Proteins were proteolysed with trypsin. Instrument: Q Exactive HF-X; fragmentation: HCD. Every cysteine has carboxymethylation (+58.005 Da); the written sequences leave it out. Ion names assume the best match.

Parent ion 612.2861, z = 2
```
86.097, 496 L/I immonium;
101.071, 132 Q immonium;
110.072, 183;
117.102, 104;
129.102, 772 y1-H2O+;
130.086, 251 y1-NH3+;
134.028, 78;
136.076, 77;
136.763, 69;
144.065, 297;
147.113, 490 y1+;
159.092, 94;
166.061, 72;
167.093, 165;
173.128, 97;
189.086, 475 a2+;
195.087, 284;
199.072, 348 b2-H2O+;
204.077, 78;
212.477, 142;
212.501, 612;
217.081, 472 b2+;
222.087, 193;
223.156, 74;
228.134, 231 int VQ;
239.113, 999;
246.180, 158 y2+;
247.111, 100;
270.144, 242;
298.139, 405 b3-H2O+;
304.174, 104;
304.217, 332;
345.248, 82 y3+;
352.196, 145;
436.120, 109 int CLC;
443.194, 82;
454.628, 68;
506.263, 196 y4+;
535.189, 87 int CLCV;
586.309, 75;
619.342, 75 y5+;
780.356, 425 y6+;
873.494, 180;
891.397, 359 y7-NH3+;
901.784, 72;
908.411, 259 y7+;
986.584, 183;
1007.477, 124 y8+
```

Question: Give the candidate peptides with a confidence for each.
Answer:
1. DTVQCLCVVK: 99%

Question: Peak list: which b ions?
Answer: b2.